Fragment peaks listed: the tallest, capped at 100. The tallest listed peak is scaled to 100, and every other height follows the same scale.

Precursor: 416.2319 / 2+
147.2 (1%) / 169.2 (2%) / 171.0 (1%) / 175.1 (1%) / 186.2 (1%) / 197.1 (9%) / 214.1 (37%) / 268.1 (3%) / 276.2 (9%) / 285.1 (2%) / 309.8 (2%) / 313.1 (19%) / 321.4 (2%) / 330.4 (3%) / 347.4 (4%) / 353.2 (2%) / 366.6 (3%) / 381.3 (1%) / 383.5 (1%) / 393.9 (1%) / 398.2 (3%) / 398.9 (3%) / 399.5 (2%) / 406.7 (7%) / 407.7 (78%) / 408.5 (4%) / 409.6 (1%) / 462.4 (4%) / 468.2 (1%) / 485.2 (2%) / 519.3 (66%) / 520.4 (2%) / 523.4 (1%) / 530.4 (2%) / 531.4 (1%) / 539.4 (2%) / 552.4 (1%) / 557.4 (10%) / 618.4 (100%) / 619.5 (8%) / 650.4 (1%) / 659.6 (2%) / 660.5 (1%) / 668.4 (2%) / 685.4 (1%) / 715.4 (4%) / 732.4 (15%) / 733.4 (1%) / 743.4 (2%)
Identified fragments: 197.1 b2-NH3; 214.1 b2; 313.1 b3; 347.4 y3; 407.7 parent-H2O^2+; 462.4 y4; 519.3 y5; 520.4 y5 13C; 618.4 y6; 619.5 y6 13C; 668.4 b7-NH3; 715.4 y7-NH3; 732.4 y7; 733.4 y7 13C
Interpretation: VNVGDTVK
Confidence: almost certain
Modifications: none
Calculated mass: 830.4498 Da
Explained intensity: 80%

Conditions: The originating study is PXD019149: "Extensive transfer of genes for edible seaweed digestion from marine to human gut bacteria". Sample: Bacteroides thetaiotaomicron. Sample conditions: strain: 3731. Proteolysis was carried out with trypsin. Instrument: LTQ Orbitrap Classic (fragmentation by CID). Low-resolution MS/MS; allow 0.5 m/z on fragment masses.